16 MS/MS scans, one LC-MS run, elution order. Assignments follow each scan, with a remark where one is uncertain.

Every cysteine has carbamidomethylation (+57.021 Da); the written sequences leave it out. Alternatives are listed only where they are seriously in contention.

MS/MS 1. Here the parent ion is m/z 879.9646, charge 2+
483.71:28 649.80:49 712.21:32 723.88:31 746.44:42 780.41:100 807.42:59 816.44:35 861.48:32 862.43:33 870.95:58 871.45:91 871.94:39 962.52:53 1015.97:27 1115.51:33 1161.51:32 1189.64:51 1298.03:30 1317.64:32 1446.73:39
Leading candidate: AQLEQNITDEKDKVK, 90%
Peak identities: {"723.88": "y12++", "746.44": "y6+", "780.41": "y13++", "861.48": "y7+", "870.95": "p-H2O++", "871.45": "p-NH3++", "962.52": "y8+", "1189.64": "y10+", "1446.73": "y12+"}

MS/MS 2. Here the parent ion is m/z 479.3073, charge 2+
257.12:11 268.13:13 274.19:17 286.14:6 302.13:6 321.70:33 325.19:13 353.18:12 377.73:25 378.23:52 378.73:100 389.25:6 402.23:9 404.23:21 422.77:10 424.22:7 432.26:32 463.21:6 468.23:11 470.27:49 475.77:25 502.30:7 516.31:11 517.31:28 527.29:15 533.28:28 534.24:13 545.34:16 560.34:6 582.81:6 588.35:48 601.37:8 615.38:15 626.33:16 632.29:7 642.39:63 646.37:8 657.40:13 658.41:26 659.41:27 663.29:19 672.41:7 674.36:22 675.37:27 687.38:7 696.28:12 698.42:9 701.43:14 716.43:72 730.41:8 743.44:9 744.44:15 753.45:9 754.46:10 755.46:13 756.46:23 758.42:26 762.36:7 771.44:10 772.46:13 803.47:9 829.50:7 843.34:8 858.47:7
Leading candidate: LKTVIEVR, 90%
Peak identities: {"274.19": "y2+", "422.77": "y7++", "516.31": "y4+", "615.38": "y5+", "698.42": "y6-H2O+", "716.43": "y6+"}

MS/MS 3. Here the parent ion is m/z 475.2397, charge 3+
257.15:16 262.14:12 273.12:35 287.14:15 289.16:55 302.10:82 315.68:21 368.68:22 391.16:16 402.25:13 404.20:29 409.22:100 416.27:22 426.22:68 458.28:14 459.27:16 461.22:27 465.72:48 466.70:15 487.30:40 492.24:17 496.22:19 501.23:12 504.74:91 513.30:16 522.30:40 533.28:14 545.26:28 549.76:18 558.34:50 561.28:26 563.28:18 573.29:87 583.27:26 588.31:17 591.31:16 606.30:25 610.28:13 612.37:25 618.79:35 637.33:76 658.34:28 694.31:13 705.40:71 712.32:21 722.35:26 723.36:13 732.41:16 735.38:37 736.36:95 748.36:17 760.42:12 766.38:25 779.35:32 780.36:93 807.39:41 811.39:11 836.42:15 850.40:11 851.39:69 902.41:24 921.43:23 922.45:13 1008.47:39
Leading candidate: ASKEELEDLYAR, 90%
Peak identities: {"409.22": "y3+", "522.30": "y4+", "545.26": "b5+", "637.33": "y5+", "658.34": "b6+", "748.36": "y6-H2O+", "766.38": "y6+", "902.41": "b8+"}
Probably mixed in: DADLSNAYFHGGR (3+, m/z 474.88): y3+ 289.16, b3+ 302.10, y4+ 426.22, y5+ 573.29, y6+ 736.36, y7+ 807.39, y8+ 921.43, y9+ 1008.47

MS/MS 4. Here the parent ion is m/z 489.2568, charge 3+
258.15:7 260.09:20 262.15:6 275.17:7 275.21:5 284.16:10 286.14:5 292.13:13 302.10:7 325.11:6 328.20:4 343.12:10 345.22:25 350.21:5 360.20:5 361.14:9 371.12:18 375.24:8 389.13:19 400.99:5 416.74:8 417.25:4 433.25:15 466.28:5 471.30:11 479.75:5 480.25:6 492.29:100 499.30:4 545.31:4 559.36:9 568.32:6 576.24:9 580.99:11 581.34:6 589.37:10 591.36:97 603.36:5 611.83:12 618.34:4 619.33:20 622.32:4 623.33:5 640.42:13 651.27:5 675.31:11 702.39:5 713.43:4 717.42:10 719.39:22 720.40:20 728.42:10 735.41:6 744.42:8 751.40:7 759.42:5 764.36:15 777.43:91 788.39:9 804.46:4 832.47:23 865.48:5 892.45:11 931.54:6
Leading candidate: DQSGFVLCGNIKK, 90%
Peak identities: {"275.21": "y2+", "360.20": "y6++", "371.12": "b4-NH3+", "416.74": "y7++", "466.28": "y8++", "559.36": "y5+", "568.32": "y10++", "611.83": "y11++", "719.39": "y6+", "832.47": "y7+", "931.54": "y8+"}
Probably mixed in: SDGEVFLGR (2+, m/z 490.25): b3+ 260.09, y3+ 345.22, b4+ 389.13, y4+ 492.29, y5+ 591.36, y6+ 720.40, y7+ 777.43, y8+ 892.45

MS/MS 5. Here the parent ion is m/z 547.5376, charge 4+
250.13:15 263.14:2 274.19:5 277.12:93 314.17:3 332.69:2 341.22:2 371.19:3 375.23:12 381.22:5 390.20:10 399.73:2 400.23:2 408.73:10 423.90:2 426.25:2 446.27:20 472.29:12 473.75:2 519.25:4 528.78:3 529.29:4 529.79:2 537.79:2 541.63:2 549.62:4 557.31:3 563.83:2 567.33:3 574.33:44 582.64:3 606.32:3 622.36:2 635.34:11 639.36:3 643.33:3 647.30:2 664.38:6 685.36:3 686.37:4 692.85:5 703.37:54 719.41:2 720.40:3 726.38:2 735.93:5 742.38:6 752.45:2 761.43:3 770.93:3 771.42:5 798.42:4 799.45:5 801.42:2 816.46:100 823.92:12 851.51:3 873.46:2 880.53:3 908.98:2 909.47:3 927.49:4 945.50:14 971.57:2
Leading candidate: GALEAVYVDPDKKDVDPTVR, 99%
Peak identities: {"274.19": "y2+", "371.19": "b4+", "375.23": "y3+", "423.90": "y11+++", "472.29": "y4+", "549.62": "y14+++", "582.64": "y15+++", "606.32": "y16+++", "635.34": "y11++", "692.85": "y12++", "742.38": "y13++", "801.42": "y7+", "823.92": "y14++", "873.46": "y15++", "908.98": "y16++", "909.47": "y16++ iso1"}
Probably mixed in: FELEQATVR (2+, m/z 546.79): b2+ 277.12, b3+ 390.20, y4+ 446.27, b4+ 519.25, y5+ 574.33, b5+ 647.30, y6+ 703.37, y7+ 816.46, y8+ 945.50

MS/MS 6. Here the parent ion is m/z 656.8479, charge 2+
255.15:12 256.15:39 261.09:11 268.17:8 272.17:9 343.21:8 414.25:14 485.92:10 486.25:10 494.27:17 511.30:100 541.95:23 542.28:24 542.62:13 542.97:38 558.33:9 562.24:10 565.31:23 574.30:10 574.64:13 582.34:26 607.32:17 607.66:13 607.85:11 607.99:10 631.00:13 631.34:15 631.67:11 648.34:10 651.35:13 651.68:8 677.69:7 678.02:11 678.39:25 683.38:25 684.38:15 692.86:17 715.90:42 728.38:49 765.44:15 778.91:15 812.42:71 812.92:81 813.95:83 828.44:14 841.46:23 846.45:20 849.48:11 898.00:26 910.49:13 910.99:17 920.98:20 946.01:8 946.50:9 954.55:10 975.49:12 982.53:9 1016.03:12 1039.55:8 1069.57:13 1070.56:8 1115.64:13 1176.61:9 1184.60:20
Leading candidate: KDDLYLGAYVR, 90%
Peak identities: {"565.31": "y5+", "648.34": "p-NH3++", "841.46": "y7+", "954.55": "y8+", "1069.57": "y9+", "1184.60": "y10+"}
Probably mixed in: RGQGPETTIVHHAAPAPVAASVGVEYTAPAAPR (5+, m/z 656.55): y2+ 272.17, y3+ 343.21, y4+ 414.25, y5+ 511.30, y6+ 582.34, y7+ 683.38, y8+ 846.45, y9+ 975.49, b10+ 1039.55, b11+ 1176.61

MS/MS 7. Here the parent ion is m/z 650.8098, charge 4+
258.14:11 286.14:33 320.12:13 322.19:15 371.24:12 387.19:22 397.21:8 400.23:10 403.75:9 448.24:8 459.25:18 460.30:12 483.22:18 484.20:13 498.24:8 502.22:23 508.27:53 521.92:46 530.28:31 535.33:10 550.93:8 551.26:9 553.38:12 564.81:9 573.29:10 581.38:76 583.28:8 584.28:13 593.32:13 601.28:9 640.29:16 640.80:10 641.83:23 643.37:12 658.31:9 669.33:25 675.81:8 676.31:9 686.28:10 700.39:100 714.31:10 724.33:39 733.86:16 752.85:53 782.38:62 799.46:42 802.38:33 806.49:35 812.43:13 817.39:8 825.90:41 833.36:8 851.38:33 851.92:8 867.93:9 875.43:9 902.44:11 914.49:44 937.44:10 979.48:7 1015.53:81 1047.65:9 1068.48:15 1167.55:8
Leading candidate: LAGGCSASFVSPEGLVMTNHHCIR, 90%
Peak identities: {"397.21": "int PEGL", "448.24": "y3+", "484.20": "int MTNH", "521.92": "y13+++", "550.93": "y14+++", "551.26": "y14+++ iso1", "584.28": "y9++", "669.33": "y11++", "733.86": "y12++", "782.38": "y13++", "825.90": "y14++", "833.36": "b9-H2O+", "851.38": "b9+", "875.43": "y15++", "937.44": "y7+", "1068.48": "y8+", "1167.55": "y9+"}
Probably mixed in: DGITDVGLAHFR (2+, m/z 650.84): b3+ 286.14, y2+ 322.19, b4+ 387.19, y3+ 459.25, b5+ 502.22, y4+ 530.28, y5+ 643.37, b7+ 658.31, y6+ 700.39, y7+ 799.46, y8+ 914.49, y9+ 1015.53

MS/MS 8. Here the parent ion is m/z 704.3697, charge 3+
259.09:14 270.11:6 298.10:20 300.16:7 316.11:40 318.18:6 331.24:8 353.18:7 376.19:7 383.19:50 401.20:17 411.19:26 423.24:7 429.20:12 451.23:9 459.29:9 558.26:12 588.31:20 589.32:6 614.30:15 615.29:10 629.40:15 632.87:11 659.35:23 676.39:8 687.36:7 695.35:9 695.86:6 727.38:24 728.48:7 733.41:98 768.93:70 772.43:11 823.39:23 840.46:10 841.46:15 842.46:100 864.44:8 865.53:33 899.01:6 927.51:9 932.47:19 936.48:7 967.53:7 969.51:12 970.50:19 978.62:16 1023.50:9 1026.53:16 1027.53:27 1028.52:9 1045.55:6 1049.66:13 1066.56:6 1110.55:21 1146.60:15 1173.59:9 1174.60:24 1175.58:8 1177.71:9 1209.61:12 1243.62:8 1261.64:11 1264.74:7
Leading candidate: QQLAPLGTAGELCIAGEGVAR, 90%
Peak identities: {"353.18": "b3-NH3+", "423.24": "b4-H2O+", "588.31": "y6+", "659.35": "y7+", "772.43": "y8+", "932.47": "y9+", "1027.53": "y10-H2O+", "1028.52": "y10-NH3+", "1045.55": "y10+", "1066.56": "b11+", "1174.60": "y11+"}
Probably mixed in: IEAHYLLEGFSQ (2+, m/z 703.85): b4+ 451.23, b5+ 614.30, b6+ 727.38, b7+ 840.46, b8+ 969.51, b9+ 1026.53, b10+ 1173.59

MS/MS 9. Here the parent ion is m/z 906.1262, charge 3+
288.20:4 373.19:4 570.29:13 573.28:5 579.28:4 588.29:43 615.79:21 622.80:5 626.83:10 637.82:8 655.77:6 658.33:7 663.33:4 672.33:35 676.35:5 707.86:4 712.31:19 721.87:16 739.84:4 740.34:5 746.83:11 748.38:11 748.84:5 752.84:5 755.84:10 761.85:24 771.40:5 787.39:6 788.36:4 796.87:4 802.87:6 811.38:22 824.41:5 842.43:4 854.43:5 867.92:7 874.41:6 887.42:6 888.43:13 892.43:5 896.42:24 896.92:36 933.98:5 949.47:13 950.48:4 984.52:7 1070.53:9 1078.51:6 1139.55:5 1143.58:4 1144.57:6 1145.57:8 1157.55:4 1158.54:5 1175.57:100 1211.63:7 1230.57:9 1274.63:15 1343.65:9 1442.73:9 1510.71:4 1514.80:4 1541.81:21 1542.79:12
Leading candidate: VSDRLTDSPVCLVVPEGGSPAYLER, 90%
Peak identities: {"373.19": "int VCL", "579.28": "y11-H2O++", "588.29": "y11++", "615.79": "b11++", "637.82": "y12++", "663.33": "b12-H2O++", "672.33": "b12++", "721.87": "b13++", "771.40": "b14++", "787.39": "b7+", "874.41": "b8+", "949.47": "y9+", "1070.53": "b10+", "1078.51": "y10+", "1157.55": "y11-H2O+", "1158.54": "y11-NH3+", "1175.57": "y11+", "1230.57": "b11+", "1274.63": "y12+", "1343.65": "b12+", "1442.73": "b13+", "1541.81": "b14+"}

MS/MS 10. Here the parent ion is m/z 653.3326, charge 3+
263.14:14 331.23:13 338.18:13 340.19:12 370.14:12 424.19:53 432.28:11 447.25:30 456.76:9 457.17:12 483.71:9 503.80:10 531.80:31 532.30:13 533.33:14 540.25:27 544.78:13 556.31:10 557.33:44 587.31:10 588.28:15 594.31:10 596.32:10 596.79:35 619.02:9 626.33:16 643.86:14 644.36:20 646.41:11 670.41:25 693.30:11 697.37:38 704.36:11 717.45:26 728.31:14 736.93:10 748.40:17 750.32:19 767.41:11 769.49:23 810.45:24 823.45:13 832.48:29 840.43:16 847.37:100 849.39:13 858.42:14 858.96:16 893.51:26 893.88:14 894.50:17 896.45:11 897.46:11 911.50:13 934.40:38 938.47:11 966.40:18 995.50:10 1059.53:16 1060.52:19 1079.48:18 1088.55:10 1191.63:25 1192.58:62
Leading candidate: HVFELALTLSPGSAECAR, 90%
Peak identities: {"424.19": "y8++", "447.25": "b8-H2O++", "556.31": "b10++", "626.33": "b5+", "693.30": "y6+", "697.37": "b6+", "750.32": "y7+", "810.45": "b7+", "847.37": "y8+", "911.50": "b8+", "934.40": "y9+"}

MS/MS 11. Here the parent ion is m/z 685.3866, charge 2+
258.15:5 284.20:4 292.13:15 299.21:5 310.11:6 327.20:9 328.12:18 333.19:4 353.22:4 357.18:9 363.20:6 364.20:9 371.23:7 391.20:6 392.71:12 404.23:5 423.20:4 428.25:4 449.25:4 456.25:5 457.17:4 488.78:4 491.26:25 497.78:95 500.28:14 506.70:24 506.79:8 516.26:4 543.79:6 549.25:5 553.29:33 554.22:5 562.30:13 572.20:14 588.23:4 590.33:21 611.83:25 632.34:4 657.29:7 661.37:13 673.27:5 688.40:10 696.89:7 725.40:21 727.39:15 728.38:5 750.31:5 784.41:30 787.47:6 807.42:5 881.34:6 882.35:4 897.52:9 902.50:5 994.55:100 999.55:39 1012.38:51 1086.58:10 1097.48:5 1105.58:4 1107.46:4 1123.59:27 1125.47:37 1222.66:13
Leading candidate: LGLSPDVTLDLAR, 90%
Peak identities: {"284.20": "b3+", "353.22": "b4-H2O+", "371.23": "b4+", "500.28": "y9++", "543.79": "y10++", "688.40": "y6+", "787.47": "y7+", "902.50": "y8+", "999.55": "y9+", "1086.58": "y10+"}
Probably mixed in: MMGHDLPDDLYGAVVEPLGHVSAASR (4+, m/z 685.08): y3+ 333.19, y4+ 404.23, b4+ 457.17, y5+ 491.26, b5+ 572.20, y6+ 590.33, y7+ 727.39, y8+ 784.41, y10+ 994.55, y11+ 1123.59, y12+ 1222.66

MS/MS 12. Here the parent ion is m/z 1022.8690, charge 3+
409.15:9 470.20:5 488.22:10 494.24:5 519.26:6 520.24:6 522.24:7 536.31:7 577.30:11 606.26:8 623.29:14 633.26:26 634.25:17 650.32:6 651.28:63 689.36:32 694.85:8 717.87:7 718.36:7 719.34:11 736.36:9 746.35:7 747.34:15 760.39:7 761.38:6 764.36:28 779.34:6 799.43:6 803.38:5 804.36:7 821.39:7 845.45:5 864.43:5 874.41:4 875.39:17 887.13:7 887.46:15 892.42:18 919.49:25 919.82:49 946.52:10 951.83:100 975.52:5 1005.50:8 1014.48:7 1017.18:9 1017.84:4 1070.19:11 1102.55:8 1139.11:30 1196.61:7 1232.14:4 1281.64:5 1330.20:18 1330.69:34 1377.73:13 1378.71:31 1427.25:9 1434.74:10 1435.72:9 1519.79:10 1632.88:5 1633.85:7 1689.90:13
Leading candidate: AAAPPPVADPFSELLGPPSPAEPSAANALRR, 45% / RAAAPPPVADPFSELLGPPSPAEPSAANALR, 15%
Peak identities (top candidate): {"887.46": "b10+", "951.83": "y28+++", "975.52": "y29+++", "1017.18": "p-NH3+++", "1139.11": "y22++", "1196.61": "y23++", "1232.14": "y24++", "1330.20": "y26++", "1330.69": "y26++ iso1", "1378.71": "y27++", "1427.25": "y28++"}

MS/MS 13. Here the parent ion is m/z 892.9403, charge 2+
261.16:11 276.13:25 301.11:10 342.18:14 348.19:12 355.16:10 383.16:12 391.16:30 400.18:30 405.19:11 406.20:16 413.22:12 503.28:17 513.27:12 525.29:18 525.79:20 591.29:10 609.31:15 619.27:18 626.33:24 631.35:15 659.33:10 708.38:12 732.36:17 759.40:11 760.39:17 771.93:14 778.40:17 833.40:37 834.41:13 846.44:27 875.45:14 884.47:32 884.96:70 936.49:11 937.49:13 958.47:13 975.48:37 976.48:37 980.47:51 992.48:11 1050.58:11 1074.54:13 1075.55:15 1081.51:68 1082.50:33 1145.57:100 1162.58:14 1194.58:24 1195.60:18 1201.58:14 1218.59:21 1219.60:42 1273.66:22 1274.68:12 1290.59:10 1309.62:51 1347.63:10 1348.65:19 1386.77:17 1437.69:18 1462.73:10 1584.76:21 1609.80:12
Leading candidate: TVFQDLTFTIEEGER, 99%
Peak identities: {"348.19": "b3+", "391.16": "int FQD", "591.29": "b5+", "619.27": "y5+", "732.36": "y6+", "833.40": "y7+", "980.47": "y8+", "1081.51": "y9+", "1194.58": "y10+", "1309.62": "y11+", "1437.69": "y12+", "1584.76": "y13+"}
Probably mixed in: NVQANVVGATIFLEGSVESQQDLQK (3+, m/z 892.13): b3+ 342.18, b4+ 413.22, y4+ 503.28, b6+ 626.33, y5+ 631.35, y6+ 759.40, y8+ 975.48, y9+ 1074.54, y11+ 1218.59, y12+ 1347.63

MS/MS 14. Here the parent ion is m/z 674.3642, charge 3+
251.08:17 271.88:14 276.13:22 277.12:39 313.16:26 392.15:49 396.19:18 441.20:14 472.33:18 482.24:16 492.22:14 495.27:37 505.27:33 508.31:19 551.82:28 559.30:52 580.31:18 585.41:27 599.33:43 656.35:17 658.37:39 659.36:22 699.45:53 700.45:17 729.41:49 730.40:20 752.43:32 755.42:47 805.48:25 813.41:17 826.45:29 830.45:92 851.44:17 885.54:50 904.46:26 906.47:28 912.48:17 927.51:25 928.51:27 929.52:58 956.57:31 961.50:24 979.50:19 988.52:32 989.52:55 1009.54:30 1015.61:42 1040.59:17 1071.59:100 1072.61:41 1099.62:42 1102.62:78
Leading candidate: TFFASPTVAGLVTAVQQQR, 99%
Peak identities: {"396.19": "b3+", "559.30": "y4+", "658.37": "y5+", "729.41": "y6+", "813.41": "y7-NH3+", "830.45": "y7+", "851.44": "b8+", "904.46": "b9-H2O+", "912.48": "y8-NH3+", "929.52": "y8+", "979.50": "b10+", "1099.62": "y10+"}
Probably mixed in: FEDAWNLLIAR (2+, m/z 674.36): b2+ 277.12, b3+ 392.15, y5+ 585.41, y6+ 699.45, y7+ 885.54, y8+ 956.57, y9+ 1071.59

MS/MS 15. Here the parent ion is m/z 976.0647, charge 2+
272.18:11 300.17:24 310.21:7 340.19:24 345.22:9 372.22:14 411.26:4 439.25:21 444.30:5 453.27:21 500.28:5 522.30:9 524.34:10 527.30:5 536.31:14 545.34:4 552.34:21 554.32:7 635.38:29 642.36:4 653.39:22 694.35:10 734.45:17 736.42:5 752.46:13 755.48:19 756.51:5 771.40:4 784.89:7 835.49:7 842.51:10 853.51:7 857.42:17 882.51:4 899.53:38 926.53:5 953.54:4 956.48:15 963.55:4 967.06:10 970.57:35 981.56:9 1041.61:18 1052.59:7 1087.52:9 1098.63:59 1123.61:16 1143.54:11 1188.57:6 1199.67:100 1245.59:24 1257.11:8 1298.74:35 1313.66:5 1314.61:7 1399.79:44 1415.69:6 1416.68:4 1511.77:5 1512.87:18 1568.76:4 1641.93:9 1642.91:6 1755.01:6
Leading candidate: VPLELTVTGAAGSPLTVLGR, 99%
Peak identities: {"310.21": "b3+", "340.19": "int PLE", "345.22": "y3+", "411.26": "a4+", "439.25": "b4+", "444.30": "y4+", "453.27": "int PLEL", "524.34": "a5+", "545.34": "y5+", "552.34": "b5+", "554.32": "int PLELT", "635.38": "b6-H2O+", "653.39": "b6+", "734.45": "b7-H2O+", "752.46": "b7+", "755.48": "y7+", "835.49": "b8-H2O+", "842.51": "y8+", "853.51": "b8+", "882.51": "y9-NH3+", "899.53": "y9+", "926.53": "y19++", "953.54": "y10-NH3+", "963.55": "b10-H2O+", "967.06": "p-H2O++", "970.57": "y10+", "981.56": "b10+", "1041.61": "y11+", "1052.59": "b11+", "1098.63": "y12+", "1199.67": "y13+", "1298.74": "y14+", "1399.79": "y15+", "1512.87": "y16+", "1755.01": "y18+"}
Probably mixed in: FGGPIGDVRDPETGLGIGTMVYGDFSIR (3+, m/z 976.15): y4+ 522.30, y6+ 694.35, y7+ 857.42, y8+ 956.48, y9+ 1087.52, y10+ 1188.57, y11+ 1245.59, y13+ 1415.69

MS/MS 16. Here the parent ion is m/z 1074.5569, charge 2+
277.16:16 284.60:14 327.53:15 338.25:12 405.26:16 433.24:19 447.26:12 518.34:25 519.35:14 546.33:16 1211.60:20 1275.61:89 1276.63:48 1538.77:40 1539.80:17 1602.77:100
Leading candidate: VGIYLPMVPEAAVAM(+15.99)LACAR, 60%
Peak identities: {"433.24": "b4+", "518.34": "a5+", "546.33": "b5+", "1275.61": "y12+", "1538.77": "y15-CH4SO+", "1602.77": "y15+"}

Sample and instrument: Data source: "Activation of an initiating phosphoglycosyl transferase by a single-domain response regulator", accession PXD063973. Biological source: Myxococcus xanthus DK 1622. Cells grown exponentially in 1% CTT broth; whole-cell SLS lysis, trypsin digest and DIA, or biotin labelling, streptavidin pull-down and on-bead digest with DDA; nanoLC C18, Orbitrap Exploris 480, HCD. The sample: strain: DK1622 background; material: cells. Protease for the digest: trypsin. The instrument was Orbitrap Exploris 480, and the fragmentation method was HCD.